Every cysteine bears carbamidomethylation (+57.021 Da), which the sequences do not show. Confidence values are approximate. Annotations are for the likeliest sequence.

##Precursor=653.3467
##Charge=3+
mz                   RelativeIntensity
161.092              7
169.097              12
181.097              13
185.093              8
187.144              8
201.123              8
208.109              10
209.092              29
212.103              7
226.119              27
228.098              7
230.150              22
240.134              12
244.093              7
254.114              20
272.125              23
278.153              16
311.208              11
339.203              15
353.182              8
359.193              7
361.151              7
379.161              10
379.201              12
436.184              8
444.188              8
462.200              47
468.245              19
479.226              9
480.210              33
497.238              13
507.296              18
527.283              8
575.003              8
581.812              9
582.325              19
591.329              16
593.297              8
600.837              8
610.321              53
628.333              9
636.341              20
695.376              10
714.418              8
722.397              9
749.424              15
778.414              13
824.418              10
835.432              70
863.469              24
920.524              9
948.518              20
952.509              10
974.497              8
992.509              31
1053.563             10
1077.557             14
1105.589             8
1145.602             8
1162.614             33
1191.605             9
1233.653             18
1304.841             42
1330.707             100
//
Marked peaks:
278.153 y2+
379.201 y3+
507.296 y4+
636.341 y5+
749.424 y6+
863.469 y7+
992.509 y8+
1105.589 y9+
1162.614 y10+
581.812 y10++
1233.653 y11+
1330.707 y12+
722.397 y13++
226.119 b2+
628.333 b6+
181.097 y3-H2O++
974.497 y8-H2O+
208.109 b2-H2O+
209.092 b2-NH3+
497.238 b5-H2O+
610.321 b6-H2O+
778.414 b8-H2O+
835.432 b9-H2O+
948.518 b10-H2O+
1077.557 b11-H2O+
1191.605 b12-H2O+
169.097 int PA
185.093 int PS
230.150 int KT
244.093 int EN
339.203 int LPAG
359.193 int EKT
468.245 int PAGLE
Putative peptide: QPSTTLPAGLENLEKTKM
Confidence: near certain, 99%
Molecular formula: C84H144N22O29S
Calculated monoisotopic mass: 1957.0190 Da
Mass error: -0.4 ppm
Explained intensity: 63%
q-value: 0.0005
Source protein: 2-oxoisovalerate dehydrogenase subunit beta, mitochondrial (bckd-1b, Q93619)
Neutral mass: 1957.018 Da
Order not fixed by the main ion series: Q1-P2, S3-T5, K17-M18

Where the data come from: Species of origin: Caenorhabditis elegans. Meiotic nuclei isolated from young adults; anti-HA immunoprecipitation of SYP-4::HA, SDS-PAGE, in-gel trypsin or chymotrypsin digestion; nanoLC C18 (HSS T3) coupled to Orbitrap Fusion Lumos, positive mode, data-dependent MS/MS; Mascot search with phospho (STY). Recorded for this sample: strain: syp-4::ha(ie29); gfp::cosa-1(meIs8); genotype: HA-tagged SYP-4, GFP-tagged COSA-1; material: meiotic nuclei from germline; time: young adult (48 hours after L1); medium: peptone-enriched nematode growth medium with E. coli OP50; treatment: bait: anti-HA antibody (SYP-4::HA); extract: anti-HA immunoprecipitation, in-gel digestion. Protease: chymotrypsin.